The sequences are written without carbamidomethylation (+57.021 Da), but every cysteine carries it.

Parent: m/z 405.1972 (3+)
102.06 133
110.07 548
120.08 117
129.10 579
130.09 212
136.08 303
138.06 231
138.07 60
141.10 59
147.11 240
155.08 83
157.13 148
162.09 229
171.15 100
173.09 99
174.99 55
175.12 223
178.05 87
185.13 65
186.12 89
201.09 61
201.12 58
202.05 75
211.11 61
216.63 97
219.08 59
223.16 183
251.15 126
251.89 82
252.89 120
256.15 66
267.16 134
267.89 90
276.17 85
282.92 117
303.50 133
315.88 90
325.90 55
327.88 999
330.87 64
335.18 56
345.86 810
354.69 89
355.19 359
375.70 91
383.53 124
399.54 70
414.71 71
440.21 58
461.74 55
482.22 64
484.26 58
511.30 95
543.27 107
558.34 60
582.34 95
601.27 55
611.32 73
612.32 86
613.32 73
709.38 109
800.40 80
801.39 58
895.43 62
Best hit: HIAGYAHEMGK
How sure: 0.90
Other contenders: nothing close
Modifications: none | Calculated mass: 1212.5710 Da | Error: -1.0 ppm | Backbone bonds with an ion: 4 of 10 | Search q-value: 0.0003 | Precursor neutral mass: 1212.570 Da | Residues the ladder does not order: H1-I2, A3-A6, H7-E8, M9-G10
Labelled peaks:
- 102.06: imm(E)
- 110.07: imm(H)
- 129.10: y1-H2O
- 130.09: y1-NH3
- 136.08: imm(Y)
- 147.11: y1
- 186.12: y2-H2O
- 223.16: a2
- 251.15: b2
- 335.18: y3
- 440.21: b8(2+)
- 482.22: y9(2+)
- 601.27: y5
- 613.32: b6

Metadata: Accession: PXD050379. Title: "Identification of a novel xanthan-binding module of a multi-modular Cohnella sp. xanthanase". Organism(s): Cohnella sp. Sample conditions: strain: 56 VKM B-36720; genome: JAZDQE000000000; material: culture supernatant (secretome); extract: in-gel tryptic digest. enzyme=trypsin. MS2 spectra: HCD, acquired on Q Exactive HF.